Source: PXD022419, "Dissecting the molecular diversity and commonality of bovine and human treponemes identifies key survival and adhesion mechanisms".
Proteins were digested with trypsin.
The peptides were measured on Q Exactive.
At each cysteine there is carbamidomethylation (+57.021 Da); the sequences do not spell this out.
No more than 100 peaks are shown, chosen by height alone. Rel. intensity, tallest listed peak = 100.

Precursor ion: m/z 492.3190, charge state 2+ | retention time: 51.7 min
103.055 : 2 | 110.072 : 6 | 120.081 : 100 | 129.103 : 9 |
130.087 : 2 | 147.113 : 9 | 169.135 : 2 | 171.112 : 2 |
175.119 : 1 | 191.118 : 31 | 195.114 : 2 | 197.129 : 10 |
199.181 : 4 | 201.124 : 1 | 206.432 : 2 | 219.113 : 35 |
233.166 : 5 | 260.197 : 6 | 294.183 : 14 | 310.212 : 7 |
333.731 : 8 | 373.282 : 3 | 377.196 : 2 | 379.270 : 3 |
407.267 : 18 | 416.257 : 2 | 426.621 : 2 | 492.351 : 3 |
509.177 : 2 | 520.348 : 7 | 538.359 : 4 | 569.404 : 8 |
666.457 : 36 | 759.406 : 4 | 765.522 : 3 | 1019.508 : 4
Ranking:
  FAVPPVILK, 99%
Elemental formula: C50H82N10O10; Intensity explained: 87%; Backbone bonds with an ion: 6 of 8; Protein: Uncharacterized protein (TPE_2547, S6A962); Position in protein: 711-719; Measured neutral mass: 982.623 Da; Order not fixed by the main ion series: F1-A2, P5-V6
Identified fragments: 147.113 y1, 260.197 y2, 373.282 y3, 569.404 y5, 666.457 y6, 333.731 y6 2+, 765.522 y7, 219.113 b2, 129.103 y1-H2O, 130.087 y1-NH3, 191.118 a2, 169.135 int. VP-CO, 171.112 int. AV, 195.114 int. PP, 197.129 int. VP, 294.183 int. VPP, 310.212 int. PVI, 407.267 int. PPVI, 520.348 int. PPVIL, 120.081 immonium F